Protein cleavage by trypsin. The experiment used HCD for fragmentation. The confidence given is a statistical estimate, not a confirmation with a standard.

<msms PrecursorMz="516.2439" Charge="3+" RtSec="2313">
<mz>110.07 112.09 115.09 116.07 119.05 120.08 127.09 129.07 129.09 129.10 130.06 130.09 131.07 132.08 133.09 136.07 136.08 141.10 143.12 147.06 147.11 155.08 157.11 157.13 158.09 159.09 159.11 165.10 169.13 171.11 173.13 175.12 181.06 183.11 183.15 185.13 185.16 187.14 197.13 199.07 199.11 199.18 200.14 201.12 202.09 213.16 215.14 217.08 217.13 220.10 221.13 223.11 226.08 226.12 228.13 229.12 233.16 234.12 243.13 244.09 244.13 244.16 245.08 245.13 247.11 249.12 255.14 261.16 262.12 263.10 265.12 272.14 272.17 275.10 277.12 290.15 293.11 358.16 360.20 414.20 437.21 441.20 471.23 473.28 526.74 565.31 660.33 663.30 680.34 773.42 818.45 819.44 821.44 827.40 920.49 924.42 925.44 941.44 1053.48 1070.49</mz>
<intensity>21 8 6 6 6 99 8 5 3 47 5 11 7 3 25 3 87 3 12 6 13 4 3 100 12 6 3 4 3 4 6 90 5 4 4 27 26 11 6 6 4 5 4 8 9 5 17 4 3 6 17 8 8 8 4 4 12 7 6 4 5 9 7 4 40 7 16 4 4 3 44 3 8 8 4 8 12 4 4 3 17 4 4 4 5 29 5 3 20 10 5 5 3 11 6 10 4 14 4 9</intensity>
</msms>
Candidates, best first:
- ALEYENFDKFDR (almost certain, 99%)
Modified residues: none
Molecular formula: C70H99N17O23
Monoisotopic mass: 1545.7100 Da
Precursor mass error: -0.1 ppm
Order not fixed by the main ion series: A1-L2, E3-Y4
Identified fragments: 112.09: imm(R-NH3); 120.08: imm(F); 136.08: imm(Y); 157.11: y1-H2O; 157.13: a2; 158.09: y1-NH3; 175.12: y1; 185.13: b2; 215.14: int. LE-CO; 226.08: int. EN-H2O; 234.12: int. NF-CO; 243.13: int. LE; 244.09: int. EN; 244.13: int. DK; 262.12: int. NF; 263.10: int. FD; 265.12: int. EY-CO; 272.14: y2-H2O; 275.10: int. EY-H2O; 290.15: y2; 293.11: int. EY; 414.20: y6(2+); 437.21: y3; 471.23: y7(2+); 526.74: y8-H2O(2+); 565.31: y4; 680.34: y5; 827.40: y6; 924.42: y7-NH3; 941.44: y7; 1070.49: y8